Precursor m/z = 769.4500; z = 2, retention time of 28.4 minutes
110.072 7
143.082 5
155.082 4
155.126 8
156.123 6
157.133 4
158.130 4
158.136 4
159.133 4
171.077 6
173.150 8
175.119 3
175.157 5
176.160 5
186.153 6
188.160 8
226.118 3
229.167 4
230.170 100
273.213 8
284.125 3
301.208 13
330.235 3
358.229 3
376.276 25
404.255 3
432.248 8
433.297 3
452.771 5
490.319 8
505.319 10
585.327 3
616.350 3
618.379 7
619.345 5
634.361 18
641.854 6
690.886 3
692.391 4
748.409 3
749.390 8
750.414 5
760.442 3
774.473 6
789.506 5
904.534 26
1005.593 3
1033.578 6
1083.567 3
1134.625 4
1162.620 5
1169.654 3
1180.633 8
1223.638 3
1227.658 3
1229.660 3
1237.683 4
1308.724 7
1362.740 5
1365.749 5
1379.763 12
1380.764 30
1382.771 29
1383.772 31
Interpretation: [TMT6plex]-AMK[TMT6plex]DEEK[TMT6plex] (secure)
Chemical formula: C58[13C]12H119N12[15N]3O20S | Calculated mass: 1536.8790 Da | Explained intensity: 47% | Backbone bonds with an ion: 6 of 6 | Precursor neutral mass: 1536.885 Da | Order taken from the database: none
Peaks accounted for: 230.170: whole tag, 273.213: a1+, 301.208: b1+, 376.276: y1+, 404.255: a2+, 432.248: b2+, 452.771: b4++, 505.319: y2+, 616.350: y3-H2O+, 619.345: y6++, 634.361: y3+, 749.390: y4+, 760.442: precursor-H2O++, 789.506: b3+, 904.534: b4+, 1033.578: b5+, 1134.625: a6+, 1162.620: b6+, 1237.683: y6+

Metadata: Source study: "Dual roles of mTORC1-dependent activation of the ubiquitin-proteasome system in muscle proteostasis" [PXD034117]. Species sampled: Mus musculus. Proteomics of mouse muscle with chronic mTORC1 stimulation through muscle-specific Tsc1 deletion, with or without PKB/Akt stimulation, compared with controls. The study tests how mTORC1 drives ubiquitin-proteasome system stimulation and muscle atrophy. Conditions of this sample: material: skeletal muscle. The protease used was trypsin. Instrument for these spectra: Q Exactive HF.